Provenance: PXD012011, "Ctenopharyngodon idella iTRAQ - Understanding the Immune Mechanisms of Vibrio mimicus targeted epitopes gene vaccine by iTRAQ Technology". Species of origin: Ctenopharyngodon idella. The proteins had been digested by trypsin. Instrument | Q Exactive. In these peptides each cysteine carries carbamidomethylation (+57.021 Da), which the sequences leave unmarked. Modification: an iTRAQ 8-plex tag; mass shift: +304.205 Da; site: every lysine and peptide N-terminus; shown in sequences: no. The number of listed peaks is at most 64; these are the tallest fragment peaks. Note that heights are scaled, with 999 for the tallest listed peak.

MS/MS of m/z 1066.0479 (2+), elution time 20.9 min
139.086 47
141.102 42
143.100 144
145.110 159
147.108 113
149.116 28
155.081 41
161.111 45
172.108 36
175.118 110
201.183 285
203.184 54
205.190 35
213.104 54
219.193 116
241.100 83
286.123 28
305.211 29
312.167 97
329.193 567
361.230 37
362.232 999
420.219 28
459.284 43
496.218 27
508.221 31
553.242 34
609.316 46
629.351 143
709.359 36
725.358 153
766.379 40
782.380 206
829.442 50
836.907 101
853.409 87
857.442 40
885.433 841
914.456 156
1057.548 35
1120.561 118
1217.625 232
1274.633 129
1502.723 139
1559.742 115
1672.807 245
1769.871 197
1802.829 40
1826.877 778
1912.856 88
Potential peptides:
#1 GPP(ox)GPMGPPGLAGPP(ox)GEPGR (confidence 65%)
Marked peaks:
internal GP	155.08
y1	175.12
intact tag	305.21
y3-17	312.17
y3	329.19
b1	362.23
b2	459.28
internal PP(ox)GPM	496.22
internal PP(ox)GPMG	553.24
y13(2+)	609.32
b4	629.35
y7	725.36
y8	782.38
y18(2+)	836.91
y9	853.41
b6	857.44
y19(2+)	885.43
b7	914.46
p-17(2+)	1057.55
y12	1120.56
y13	1217.63
y14	1274.63
y16	1502.72
y17	1559.74
y18	1672.81
y19	1769.87